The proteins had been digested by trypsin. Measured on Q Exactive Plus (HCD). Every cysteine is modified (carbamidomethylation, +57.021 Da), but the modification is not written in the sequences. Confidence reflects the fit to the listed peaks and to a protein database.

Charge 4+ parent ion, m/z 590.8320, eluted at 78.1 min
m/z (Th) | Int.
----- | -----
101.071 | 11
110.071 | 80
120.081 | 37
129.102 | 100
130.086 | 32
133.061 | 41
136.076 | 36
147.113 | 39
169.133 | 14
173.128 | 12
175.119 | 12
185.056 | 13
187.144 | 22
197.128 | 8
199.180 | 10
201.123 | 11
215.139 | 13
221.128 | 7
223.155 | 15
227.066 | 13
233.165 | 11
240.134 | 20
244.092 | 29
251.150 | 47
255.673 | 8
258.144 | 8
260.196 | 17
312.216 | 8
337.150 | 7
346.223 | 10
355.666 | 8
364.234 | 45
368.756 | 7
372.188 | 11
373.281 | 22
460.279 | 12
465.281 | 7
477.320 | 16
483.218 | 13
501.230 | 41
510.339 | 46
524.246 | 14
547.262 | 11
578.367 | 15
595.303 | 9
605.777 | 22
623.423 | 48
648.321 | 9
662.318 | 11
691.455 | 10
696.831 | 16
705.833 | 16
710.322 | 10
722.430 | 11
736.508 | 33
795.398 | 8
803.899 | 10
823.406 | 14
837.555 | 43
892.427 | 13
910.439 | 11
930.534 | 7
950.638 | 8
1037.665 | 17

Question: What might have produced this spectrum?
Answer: DQKEPPSHQYLSLTLLHLLK, 99%

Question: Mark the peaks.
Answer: imm. Q 101.071; imm. H 110.071; y1-H2O+ 129.102; y1-NH3+ 130.086; imm. Y 136.076; y1+ 147.113; internal LS-CO 173.128; y3++ 187.144; internal LT-H2O 197.128; internal LS 201.123; internal LT 215.139; internal LH-CO 223.155; b2-NH3+ 227.066; internal KE-H2O 240.134; b2+ 244.092; internal LH 251.150; y4++ 255.673; internal KE 258.144; y2+ 260.196; y5++ 312.216; internal LLH 364.234; y6++ 368.756; b3+ 372.188; y3+ 373.281; internal TLLH 465.281; internal LLHL 477.320; b4-H2O+ 483.218; b4+ 501.230; y4+ 510.339; b9++ 524.246; internal PPSHQ 547.262; b10++ 605.777; y5+ 623.423; b11++ 662.318; b12-H2O++ 696.831; b12++ 705.833; internal PPSHQY 710.322; y6+ 736.508; b14-H2O++ 803.899; y7+ 837.555; y16++ 930.534; y8+ 950.638; y9+ 1037.665

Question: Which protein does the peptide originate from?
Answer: Ubiquitin carboxyl-terminal hydrolase 30 (USP30, Q70CQ3), residues 106 to 125.

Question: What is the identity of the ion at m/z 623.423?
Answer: That peak, m/z 623.423, is y5+: the last 5 residues (LHLLK), charge 1+.

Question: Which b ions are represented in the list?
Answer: b2, b3, b4, b9, b10, b11 and b12.

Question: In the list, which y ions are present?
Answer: y1, y2, y3, y4, y5, y6, y7, y8, y9 and y16.